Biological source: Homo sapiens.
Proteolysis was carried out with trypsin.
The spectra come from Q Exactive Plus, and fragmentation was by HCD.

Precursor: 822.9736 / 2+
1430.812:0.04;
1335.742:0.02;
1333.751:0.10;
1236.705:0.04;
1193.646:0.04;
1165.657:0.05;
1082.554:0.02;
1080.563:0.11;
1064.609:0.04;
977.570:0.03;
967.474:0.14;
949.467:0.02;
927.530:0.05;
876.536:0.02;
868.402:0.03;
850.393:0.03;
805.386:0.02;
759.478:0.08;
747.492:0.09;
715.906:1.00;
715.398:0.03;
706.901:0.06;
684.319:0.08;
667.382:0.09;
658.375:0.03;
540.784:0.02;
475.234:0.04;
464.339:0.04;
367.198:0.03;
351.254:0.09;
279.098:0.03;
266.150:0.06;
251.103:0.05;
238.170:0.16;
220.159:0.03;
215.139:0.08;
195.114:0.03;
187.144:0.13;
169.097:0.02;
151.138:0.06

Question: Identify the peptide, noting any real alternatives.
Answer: TLPPATSTEPSVILSK[+4.0251], secure, 99%

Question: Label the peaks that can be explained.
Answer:
ion	m/z
y14^2+	715.906
y2	238.170
a2	187.144
y13	1333.751
y13^2+	667.382
y3	351.254
y7	747.492
b2	215.139
y14-H2O^2+	706.901
PPA internal	266.150
y1	151.138
y11	1165.657
y4	464.339
y10	1064.609
y12	1236.705
y14	1430.812
PPAT internal	367.198
y13-H2O^2+	658.375
PP internal	195.114
y2-H2O	220.159
y8	876.536
PA internal	169.097

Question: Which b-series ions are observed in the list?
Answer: b2.

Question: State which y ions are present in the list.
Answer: y1, y2, y3, y4, y7, y8, y10, y11, y12, y13 and y14.